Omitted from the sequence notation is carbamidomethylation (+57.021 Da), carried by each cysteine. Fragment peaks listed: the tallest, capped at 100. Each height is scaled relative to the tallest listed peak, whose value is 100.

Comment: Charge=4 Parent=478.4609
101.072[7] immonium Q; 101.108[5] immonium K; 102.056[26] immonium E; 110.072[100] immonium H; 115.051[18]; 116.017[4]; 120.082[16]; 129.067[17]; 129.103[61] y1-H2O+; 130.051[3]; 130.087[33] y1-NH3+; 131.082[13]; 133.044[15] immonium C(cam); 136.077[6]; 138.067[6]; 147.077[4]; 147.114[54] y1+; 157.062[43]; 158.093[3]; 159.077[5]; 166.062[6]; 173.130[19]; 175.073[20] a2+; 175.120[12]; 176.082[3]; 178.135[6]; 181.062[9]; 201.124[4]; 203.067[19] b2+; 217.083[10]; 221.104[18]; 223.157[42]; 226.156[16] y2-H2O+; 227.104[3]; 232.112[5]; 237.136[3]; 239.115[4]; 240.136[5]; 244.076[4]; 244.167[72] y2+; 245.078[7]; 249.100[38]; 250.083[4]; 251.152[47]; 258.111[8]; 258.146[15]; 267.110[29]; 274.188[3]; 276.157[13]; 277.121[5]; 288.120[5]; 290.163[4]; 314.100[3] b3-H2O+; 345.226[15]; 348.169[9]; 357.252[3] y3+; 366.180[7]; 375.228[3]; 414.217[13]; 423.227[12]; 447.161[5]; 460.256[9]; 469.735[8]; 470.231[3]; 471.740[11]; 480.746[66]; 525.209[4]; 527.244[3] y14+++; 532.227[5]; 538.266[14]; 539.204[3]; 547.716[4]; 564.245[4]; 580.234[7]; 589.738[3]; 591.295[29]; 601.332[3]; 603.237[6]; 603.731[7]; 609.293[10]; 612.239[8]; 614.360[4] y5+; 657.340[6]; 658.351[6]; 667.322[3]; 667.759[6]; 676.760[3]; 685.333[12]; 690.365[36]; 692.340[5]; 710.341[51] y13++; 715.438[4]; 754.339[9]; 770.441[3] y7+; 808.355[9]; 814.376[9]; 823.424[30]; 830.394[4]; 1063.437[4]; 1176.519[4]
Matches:
1. SDECGTCHGHGVQEIPK [0.99]
Modified residues: only the fixed ones
Theoretical neutral mass: 1909.8047 Da
Share of listed intensity explained: 36%
Bond coverage: 8 of 16
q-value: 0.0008
From protein: DnaJ homolog 1, mitochondrial (MDJ1, A0A1D8PNQ8)
Protein positions: 264-280
Order taken from the database: S1-D2, G5-H10, G11-V12, Q13-E14

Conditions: This one is from Candida albicans. For digestion, trypsin was used. MS2 spectra: HCD, acquired on LTQ Orbitrap Elite.